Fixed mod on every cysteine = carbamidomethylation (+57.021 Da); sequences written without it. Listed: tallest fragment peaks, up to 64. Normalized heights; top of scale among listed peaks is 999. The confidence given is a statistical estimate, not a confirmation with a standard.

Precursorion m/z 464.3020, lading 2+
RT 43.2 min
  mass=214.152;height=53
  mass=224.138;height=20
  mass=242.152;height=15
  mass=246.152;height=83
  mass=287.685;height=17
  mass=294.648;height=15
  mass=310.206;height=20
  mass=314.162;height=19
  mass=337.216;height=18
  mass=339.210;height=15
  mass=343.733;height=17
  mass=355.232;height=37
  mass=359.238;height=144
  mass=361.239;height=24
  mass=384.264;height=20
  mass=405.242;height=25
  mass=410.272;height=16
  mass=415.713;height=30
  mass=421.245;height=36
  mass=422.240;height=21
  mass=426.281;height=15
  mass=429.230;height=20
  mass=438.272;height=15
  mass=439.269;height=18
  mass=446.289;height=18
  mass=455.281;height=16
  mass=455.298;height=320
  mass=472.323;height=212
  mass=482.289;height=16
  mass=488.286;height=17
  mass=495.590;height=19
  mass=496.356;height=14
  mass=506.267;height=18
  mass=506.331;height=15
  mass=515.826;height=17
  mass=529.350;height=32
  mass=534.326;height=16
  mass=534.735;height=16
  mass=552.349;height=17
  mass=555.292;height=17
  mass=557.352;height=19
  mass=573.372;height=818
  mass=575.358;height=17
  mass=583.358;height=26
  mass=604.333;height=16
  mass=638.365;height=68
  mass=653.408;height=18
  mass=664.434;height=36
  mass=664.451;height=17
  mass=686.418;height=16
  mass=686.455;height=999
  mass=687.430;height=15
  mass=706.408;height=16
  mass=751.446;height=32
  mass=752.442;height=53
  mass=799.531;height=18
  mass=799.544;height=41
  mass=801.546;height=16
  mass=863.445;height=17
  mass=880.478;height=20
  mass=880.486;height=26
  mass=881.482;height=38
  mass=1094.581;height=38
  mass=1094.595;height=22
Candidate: QIITILAR
Match confidence: 0.99
Mass error: -2.0 ppm
From protein: Ribosome maturation protein SDO1 (NEF87_002552, A0ABY6HV81)
Taxon: Candidatus Lokiarchaeum
Observed mass: 926.589 Da
Order taken from the database: A7-R8
Assigned peaks:
  mass=214.152;height=53 = a2
  mass=224.138;height=20 = b2-H2O
  mass=242.152;height=15 = b2
  mass=246.152;height=83 = y2
  mass=287.685;height=17 = ?
  mass=294.648;height=15 = ?
  mass=310.206;height=20 = ?
  mass=314.162;height=19 = ?
  mass=337.216;height=18 = ?
  mass=339.210;height=15 = ?
  mass=343.733;height=17 = y6++
  mass=355.232;height=37 = b3
  mass=359.238;height=144 = y3
  mass=361.239;height=24 = ?
  mass=384.264;height=20 = ?
  mass=405.242;height=25 = ?
  mass=410.272;height=16 = ?
  mass=415.713;height=30 = ?
  mass=421.245;height=36 = ?
  mass=422.240;height=21 = ?
  mass=426.281;height=15 = ?
  mass=429.230;height=20 = ?
  mass=438.272;height=15 = b4-H2O
  mass=439.269;height=18 = ?
  mass=446.289;height=18 = ?
  mass=455.281;height=16 = ?
  mass=455.298;height=320 = precursor-H2O++
  mass=472.323;height=212 = y4
  mass=482.289;height=16 = ?
  mass=488.286;height=17 = ?
  mass=495.590;height=19 = ?
  mass=496.356;height=14 = ?
  mass=506.267;height=18 = ?
  mass=506.331;height=15 = ?
  mass=515.826;height=17 = ?
  mass=529.350;height=32 = ?
  mass=534.326;height=16 = ?
  mass=534.735;height=16 = ?
  mass=552.349;height=17 = b5-NH3
  mass=555.292;height=17 = ?
  mass=557.352;height=19 = ?
  mass=573.372;height=818 = y5
  mass=575.358;height=17 = ?
  mass=583.358;height=26 = ?
  mass=604.333;height=16 = ?
  mass=638.365;height=68 = ?
  mass=653.408;height=18 = ?
  mass=664.434;height=36 = b6-H2O
  mass=664.451;height=17 = ?
  mass=686.418;height=16 = ?
  mass=686.455;height=999 = y6
  mass=687.430;height=15 = ?
  mass=706.408;height=16 = ?
  mass=751.446;height=32 = ?
  mass=752.442;height=53 = ?
  mass=799.531;height=18 = ?
  mass=799.544;height=41 = y7
  mass=801.546;height=16 = ?
  mass=863.445;height=17 = ?
  mass=880.478;height=20 = ?
  mass=880.486;height=26 = ?
  mass=881.482;height=38 = ?
  mass=1094.581;height=38 = ?
  mass=1094.595;height=22 = ?

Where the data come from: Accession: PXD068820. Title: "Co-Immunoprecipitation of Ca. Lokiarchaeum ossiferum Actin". The sample was sourced from Candidatus Lokiarchaeum ossiferum. Sample details: material: formaldehyde-crosslinked cell lysate; treatment: anti-Lokiactin antibody pull-down; extract: immunoprecipitation, on-bead digest. Proteins were digested with trypsin. For these measurements the instrument was timsTOF HT.